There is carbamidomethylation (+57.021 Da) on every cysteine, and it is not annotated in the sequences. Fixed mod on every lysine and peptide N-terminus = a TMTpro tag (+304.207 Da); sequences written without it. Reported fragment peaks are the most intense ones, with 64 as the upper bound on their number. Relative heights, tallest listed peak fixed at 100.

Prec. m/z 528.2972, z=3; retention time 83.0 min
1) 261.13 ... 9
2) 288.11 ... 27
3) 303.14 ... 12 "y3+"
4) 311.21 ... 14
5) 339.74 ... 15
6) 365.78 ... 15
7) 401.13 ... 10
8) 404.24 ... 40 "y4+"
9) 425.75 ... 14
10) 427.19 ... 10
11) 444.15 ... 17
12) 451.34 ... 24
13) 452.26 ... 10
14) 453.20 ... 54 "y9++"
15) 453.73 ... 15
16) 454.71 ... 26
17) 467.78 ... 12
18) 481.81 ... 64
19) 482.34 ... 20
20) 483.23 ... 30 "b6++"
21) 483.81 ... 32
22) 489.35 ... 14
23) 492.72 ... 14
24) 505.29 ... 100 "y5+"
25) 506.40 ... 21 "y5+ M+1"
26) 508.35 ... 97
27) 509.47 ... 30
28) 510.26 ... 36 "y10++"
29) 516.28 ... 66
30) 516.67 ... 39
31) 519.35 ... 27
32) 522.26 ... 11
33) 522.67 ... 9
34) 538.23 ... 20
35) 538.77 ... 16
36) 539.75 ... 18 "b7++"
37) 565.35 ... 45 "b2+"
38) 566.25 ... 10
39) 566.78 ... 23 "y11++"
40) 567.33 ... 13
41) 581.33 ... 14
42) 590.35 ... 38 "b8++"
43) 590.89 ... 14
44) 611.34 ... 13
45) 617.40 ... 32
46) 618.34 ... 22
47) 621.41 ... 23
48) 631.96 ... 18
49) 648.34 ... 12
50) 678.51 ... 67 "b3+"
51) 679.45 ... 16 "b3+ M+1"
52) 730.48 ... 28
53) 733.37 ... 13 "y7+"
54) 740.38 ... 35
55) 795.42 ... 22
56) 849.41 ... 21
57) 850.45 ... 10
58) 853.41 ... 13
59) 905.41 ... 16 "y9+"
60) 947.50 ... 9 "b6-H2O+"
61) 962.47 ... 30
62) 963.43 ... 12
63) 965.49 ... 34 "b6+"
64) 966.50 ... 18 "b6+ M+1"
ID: FLLDGDLTTAGR (near certain)
Mods: only the fixed ones
Precursor error: +0.7 ppm
Share of listed intensity explained: 37%
Bond coverage: 8 of 11
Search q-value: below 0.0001
Observed mass: 1581.870 Da

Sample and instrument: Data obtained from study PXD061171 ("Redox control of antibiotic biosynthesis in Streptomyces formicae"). Sample species: Streptomyces formicae. Experimental condition: material: whole-cell biomass; medium: SFM agar; time: 5 days growth. Protein digestion was performed with trypsin. Mass spectrometer: Orbitrap Eclipse. Fragmentation method: CID. The fragment scans are low resolution (about ±0.5 m/z).